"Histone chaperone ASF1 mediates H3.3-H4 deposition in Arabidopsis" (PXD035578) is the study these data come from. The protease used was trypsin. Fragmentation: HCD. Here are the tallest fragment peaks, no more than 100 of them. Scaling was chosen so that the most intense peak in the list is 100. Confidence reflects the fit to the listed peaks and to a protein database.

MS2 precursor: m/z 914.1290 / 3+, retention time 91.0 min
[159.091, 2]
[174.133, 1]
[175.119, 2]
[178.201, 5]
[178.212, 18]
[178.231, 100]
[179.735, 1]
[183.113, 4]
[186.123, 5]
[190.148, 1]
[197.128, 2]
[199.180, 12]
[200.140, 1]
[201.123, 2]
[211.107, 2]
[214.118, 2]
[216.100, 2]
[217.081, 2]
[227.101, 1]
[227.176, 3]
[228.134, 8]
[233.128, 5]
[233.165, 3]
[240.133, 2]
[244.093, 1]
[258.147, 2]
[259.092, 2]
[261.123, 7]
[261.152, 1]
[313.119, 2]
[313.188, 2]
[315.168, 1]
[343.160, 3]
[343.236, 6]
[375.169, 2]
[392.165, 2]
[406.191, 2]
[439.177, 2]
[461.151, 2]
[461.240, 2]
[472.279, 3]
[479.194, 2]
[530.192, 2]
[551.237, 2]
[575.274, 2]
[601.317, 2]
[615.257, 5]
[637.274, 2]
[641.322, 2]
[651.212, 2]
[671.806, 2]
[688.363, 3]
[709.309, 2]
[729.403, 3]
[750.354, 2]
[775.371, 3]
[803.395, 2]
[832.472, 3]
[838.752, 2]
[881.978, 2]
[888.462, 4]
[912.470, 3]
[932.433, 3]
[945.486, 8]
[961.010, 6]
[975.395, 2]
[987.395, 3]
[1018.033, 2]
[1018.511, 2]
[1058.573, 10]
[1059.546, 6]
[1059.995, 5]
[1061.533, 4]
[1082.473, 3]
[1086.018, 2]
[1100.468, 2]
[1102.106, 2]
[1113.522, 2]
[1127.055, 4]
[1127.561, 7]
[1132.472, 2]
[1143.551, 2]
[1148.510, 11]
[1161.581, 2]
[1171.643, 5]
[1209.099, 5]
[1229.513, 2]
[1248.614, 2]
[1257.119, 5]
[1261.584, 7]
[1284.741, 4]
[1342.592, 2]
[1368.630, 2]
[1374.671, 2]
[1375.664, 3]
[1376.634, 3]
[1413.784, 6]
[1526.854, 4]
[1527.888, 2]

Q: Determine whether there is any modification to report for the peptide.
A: Yes, namely carbamidomethylation on C9.

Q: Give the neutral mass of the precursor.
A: Subtract 1.00728 from the m/z and multiply the result by 3: 2739.365 Da.

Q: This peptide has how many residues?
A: Length: 23 residues.

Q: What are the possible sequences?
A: INPYMSNPC[+57.0215]HIELILSEKEEPVK
Estimated confidence: confident, 99%

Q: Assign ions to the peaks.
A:
  200.140 a2+
  211.107 b2-NH3+
  228.134 b2+
  343.236 y3+
  375.169 internal NPY
  392.165 internal PYM
  472.279 y4+
  479.194 internal PYMS
  601.317 y5+
  637.274 internal PC[+57.0215]HIE
  729.403 y6+
  750.354 internal PC[+57.0215]HIEL
  832.472 y14++
  912.470 y15++
  945.486 y8+
  961.010 y16++
  1018.033 y17++
  1058.573 y9+
  1061.533 y18++
  1127.055 y19++
  1127.561 y19++ isotope
  1171.643 y10+
  1248.614 y21-NH3++
  1257.119 y21++
  1284.741 y11+
  1413.784 y12+
  1526.854 y13+

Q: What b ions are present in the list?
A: b2.

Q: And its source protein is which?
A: Large ribosomal subunit protein uL22z (RPL17A, Q93VI3), residues 137 to 159 (not unique: other genes encoding it, 2).

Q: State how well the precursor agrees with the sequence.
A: Error in ppm: +1.5 (calculated m/z 914.1277).